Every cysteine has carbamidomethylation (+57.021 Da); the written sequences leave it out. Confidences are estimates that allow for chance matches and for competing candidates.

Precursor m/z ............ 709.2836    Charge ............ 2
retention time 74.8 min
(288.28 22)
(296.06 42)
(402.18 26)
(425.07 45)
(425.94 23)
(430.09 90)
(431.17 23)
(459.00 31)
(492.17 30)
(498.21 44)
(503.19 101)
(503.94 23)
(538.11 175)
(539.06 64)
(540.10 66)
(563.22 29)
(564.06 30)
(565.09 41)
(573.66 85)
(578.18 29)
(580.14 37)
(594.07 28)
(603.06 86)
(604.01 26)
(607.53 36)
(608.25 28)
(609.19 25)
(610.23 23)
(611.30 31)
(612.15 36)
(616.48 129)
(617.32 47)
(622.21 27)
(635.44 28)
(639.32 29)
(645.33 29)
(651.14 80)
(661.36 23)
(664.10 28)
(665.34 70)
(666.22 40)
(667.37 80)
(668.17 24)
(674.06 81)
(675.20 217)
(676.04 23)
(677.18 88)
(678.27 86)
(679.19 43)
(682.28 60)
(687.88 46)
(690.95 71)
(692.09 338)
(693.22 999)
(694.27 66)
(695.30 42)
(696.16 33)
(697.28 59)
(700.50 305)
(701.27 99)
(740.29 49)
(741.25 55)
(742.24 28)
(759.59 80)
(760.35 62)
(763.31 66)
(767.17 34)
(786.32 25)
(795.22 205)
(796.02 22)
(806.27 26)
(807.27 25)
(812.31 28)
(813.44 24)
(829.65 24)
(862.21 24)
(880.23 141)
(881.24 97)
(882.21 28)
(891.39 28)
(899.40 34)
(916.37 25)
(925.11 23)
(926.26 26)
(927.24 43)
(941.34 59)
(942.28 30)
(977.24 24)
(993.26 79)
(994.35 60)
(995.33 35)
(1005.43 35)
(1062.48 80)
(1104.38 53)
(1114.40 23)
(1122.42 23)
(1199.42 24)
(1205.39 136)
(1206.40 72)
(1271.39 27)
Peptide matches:
* CSEFGDAIIENM(+31.99) [40%]
* none of these [60%]
Precursor neutral mass: 1416.553 Da
Interpreted peaks:
| m/z | ion |
|---|---|
| 296.06 | y2 |
| 425.07 | y3 |
| 538.11 | y4 |
| 651.14 | y5 |
| 767.17 | b7 |
| 880.23 | b8 |
| 993.26 | b9 |
| 1122.42 | b10 |
| 563.22 | b5-H2O |
| 862.21 | b8-H2O |
| 1104.38 | b10-H2O |
| 700.50 | precursor-H2O^2+ |
| 539.06 | y4 isotope |
| 881.24 | b8 isotope |
| 994.35 | b9 isotope |

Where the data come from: This one is from Escherichia coli. Sample conditions: method: C18 nanoLC, Orbitrap Fusion Lumos, positive mode, DDA CID. The proteins were cleaved with trypsin. Peptide fragmentation: CID. Fragment m/z values are accurate only to about 0.5.